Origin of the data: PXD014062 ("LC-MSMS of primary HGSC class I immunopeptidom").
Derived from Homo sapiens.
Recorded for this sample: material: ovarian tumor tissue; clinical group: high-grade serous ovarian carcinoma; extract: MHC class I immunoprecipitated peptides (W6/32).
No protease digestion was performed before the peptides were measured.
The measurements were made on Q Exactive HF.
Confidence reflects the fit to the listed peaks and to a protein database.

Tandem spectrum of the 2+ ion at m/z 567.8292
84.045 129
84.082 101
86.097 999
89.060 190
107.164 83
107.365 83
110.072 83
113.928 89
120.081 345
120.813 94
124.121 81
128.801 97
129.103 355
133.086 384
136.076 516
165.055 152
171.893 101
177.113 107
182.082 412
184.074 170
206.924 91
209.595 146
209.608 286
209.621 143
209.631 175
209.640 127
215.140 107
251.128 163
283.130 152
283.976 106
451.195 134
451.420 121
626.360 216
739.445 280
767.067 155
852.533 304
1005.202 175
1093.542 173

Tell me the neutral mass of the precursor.
The calculation (m/z − 1.00728) × 2 returns 1133.644 Da.

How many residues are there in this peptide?
The peptide has 9 residues.

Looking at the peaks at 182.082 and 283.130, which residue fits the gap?
A difference of 101.048 is observed; it matches threonine (T), residue mass 101.048.

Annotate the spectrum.
182.08: y1 +Y, 283.13: y2 +T, 626.36: b5, 739.45: b6 +L, 852.53: b7 +L, 84.05: E-H2O immonium, 86.10: L/I immonium, 136.08: Y immonium

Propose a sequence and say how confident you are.
ERLQVLLTY (confidence 99%)